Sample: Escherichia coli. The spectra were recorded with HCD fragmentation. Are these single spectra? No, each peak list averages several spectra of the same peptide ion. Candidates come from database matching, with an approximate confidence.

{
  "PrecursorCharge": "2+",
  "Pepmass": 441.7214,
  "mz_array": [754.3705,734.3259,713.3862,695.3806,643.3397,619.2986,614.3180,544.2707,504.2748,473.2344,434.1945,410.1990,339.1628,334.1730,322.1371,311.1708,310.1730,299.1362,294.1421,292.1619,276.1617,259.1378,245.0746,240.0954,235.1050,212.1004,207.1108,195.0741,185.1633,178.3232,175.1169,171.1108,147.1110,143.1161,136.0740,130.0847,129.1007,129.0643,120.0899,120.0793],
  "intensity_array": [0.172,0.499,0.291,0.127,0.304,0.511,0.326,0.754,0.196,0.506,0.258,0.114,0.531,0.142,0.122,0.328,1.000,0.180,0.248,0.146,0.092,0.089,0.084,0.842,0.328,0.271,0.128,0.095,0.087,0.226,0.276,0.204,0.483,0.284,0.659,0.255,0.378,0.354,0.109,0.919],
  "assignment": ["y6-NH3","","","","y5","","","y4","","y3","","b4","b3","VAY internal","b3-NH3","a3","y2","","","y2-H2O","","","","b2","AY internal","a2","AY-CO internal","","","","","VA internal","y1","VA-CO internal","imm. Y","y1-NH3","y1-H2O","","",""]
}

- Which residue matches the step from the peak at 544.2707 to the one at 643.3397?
  gap=99.0690; residue=valine (V); residue mass=99.0684

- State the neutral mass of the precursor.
  (m/z − 1.00728) × 2 = 881.428 Da.

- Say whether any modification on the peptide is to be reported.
  Yes, it bears cyclisation to pyroglutamate on E1.

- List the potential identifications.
  E(pyro)QVAYYK (confidence 0.99)